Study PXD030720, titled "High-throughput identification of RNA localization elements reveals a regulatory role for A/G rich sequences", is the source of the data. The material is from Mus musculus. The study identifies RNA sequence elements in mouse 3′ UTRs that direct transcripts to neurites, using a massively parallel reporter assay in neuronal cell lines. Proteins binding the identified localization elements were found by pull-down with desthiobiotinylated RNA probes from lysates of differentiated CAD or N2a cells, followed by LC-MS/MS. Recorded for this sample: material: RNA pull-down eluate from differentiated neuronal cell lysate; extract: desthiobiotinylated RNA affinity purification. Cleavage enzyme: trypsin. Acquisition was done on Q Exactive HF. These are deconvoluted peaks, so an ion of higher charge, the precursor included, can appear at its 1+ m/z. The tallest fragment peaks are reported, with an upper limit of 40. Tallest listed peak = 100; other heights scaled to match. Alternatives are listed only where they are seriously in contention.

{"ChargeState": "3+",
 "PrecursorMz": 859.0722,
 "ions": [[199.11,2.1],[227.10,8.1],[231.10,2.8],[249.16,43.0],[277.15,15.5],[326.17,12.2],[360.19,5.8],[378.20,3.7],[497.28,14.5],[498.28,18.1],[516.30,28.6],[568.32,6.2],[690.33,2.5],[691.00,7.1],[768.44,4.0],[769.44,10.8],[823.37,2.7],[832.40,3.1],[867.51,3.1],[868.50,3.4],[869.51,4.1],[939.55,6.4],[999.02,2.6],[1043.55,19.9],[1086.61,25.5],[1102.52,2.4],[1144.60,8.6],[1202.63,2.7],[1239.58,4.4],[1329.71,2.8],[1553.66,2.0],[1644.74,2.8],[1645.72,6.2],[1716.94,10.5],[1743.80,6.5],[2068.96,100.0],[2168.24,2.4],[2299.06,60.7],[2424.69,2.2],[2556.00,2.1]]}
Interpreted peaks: 516.30 y4+ | 1102.52 y9+ | 1239.58 y10+ | 1644.74 y13+ | 1743.80 y14+ | 2068.96 y17+ | 2299.06 y19+ | 277.15 b2+ | 378.20 b3+ | 832.40 b7+ | 498.28 y4-H2O+ | 360.19 b3-H2O+ | 249.16 a2+ | 199.11 internal EP-CO | 227.10 internal EP | 231.10 internal TE | 326.17 internal PEV
Suggested sequence: YITEPEVVFEEHEVNEDIRPM
Assignment confidence: highly likely
PTMs: none
Elemental formula: C114H171N27O39S
Calculated mass: 2574.1948 Da
Intensity explained: 68%
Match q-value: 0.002
Precursor neutral mass: 2574.195 Da
Specificity: one end was not made by the enzyme
Order taken from the database: Y1-I2, P5-V7, F9-E11, E13-D17, I18-M21